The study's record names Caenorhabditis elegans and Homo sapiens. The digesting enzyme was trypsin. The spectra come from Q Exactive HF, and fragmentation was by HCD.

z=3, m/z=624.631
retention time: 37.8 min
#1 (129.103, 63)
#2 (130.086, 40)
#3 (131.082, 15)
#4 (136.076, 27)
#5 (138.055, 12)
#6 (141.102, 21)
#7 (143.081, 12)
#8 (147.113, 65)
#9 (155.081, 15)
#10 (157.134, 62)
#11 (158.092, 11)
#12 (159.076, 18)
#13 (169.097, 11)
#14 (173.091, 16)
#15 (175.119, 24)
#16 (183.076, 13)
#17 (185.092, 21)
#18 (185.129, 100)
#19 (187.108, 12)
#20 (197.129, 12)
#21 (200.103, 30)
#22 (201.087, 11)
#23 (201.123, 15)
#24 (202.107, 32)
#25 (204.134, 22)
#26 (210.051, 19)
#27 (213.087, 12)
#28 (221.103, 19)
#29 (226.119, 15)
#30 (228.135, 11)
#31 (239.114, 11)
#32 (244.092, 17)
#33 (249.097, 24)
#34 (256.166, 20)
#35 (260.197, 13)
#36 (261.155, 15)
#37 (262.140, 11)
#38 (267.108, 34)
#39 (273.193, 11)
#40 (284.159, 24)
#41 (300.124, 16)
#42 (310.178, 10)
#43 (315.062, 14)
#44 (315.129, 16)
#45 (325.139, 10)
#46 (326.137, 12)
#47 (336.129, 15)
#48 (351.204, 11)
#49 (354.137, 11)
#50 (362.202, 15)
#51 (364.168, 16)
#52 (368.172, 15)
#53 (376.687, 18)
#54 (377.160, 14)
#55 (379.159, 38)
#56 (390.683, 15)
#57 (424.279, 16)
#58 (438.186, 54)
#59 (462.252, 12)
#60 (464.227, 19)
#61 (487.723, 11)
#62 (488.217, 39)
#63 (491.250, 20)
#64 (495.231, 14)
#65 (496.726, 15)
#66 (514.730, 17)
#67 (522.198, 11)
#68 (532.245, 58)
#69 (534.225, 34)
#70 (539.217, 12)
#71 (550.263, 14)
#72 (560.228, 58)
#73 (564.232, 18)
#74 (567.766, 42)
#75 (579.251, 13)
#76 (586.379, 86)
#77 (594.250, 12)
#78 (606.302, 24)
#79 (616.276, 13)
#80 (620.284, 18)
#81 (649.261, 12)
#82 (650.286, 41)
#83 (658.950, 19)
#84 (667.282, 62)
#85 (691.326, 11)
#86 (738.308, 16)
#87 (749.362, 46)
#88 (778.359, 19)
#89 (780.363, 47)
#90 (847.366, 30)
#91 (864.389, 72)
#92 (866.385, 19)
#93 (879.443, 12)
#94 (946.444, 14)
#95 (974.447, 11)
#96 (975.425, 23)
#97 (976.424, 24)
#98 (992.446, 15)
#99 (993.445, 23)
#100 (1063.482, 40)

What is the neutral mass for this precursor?
The calculation (m/z − 1.00728) × 3 returns 1870.871 Da.

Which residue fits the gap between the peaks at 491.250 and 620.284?
Taking the difference yields 129.034, in agreement with glutamate (E), residue mass 129.043.

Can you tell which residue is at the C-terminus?
Lysine, K.

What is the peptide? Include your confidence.
ESHANQLVQSSAEETNK
Match confidence: almost certain, 98%
Competing matches: nothing close

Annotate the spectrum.
y1 at 147.113, y2 at 261.155, y2^2+ at 131.082, y3 at 362.202, y4 at 491.250, y5 at 620.284, y6 at 691.326, y7 at 778.359, y9 at 993.445, b3 at 354.137, b5 at 539.217, b6 at 667.282, b7 at 780.363, b7^2+ at 390.683, b8 at 879.443, y1-H2O at 129.103, y1-NH3 at 130.086, y3-NH3^2+ at 173.091, y8-H2O at 847.366, y9-H2O at 975.425, y9-NH3 at 976.424, y9-H2O^2+ at 488.217, b3-H2O at 336.129, b5-NH3 at 522.198, b6-H2O at 649.261, b6-H2O^2+ at 325.139

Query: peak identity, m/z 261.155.
Ion: y2. m/z: 261.155. Corresponds to the last 2 residues (NK), charge 1+.